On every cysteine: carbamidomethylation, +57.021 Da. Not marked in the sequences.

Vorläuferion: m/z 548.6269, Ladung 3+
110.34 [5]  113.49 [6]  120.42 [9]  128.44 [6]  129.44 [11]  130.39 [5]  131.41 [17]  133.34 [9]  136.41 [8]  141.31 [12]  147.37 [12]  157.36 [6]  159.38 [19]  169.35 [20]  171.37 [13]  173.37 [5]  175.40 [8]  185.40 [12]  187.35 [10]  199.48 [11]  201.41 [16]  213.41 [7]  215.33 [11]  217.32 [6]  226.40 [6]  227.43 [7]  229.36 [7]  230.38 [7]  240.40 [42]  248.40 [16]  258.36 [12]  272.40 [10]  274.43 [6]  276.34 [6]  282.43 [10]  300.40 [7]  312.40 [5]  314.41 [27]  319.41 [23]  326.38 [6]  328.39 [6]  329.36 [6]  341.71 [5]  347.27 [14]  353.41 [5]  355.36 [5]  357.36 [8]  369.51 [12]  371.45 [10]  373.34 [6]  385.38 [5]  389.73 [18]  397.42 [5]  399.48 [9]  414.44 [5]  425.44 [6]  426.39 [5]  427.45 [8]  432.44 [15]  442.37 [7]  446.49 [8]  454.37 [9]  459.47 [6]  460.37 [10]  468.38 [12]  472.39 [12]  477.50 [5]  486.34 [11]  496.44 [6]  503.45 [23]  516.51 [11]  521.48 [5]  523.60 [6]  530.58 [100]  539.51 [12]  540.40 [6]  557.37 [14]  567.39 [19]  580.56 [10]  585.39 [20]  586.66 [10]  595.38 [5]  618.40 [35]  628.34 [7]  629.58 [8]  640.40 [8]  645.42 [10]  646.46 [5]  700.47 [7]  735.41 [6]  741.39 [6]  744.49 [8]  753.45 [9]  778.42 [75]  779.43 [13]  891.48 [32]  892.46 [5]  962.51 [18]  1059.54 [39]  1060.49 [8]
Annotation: y1 (147.37), y2 (248.40), y3 (319.41), y4 (432.44), y5 (503.45), y6 (618.40), y7 (778.42), y7++ (389.73), y8 (891.48), y8++ (446.49), y9 (962.51), y10 (1059.54), y10++ (530.58), b3 (258.36), b4 (357.36), b5 (472.39), b6 (585.39), b8 (753.45), y4-H2O (414.44), y5-NH3 (486.34), b5-H2O (454.37), b6-H2O (567.39), y7 isotope (779.43), y8 isotope (892.46), y10 isotope (1060.49)
Peptide candidates: {"GTVVDIPALCDALATK": "99%"}
Theoretical neutral mass: 1642.8600 Da; Precursor mass error: -0.7 ppm; Matched intensity: 45%; Bonds covered: 13 of 15; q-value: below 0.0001; Residues whose order the peaks leave open: G1-V3

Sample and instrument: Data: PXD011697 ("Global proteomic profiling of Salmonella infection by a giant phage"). Experimental condition: organism: Salmonella enterica serovar Typhimurium; material: cells; medium: M9CA medium with glucose. Cleavage enzyme: trypsin. Instrument of acquisition: Orbitrap Fusion Lumos. Fragments were measured at unit resolution, so match them within 0.5 m/z.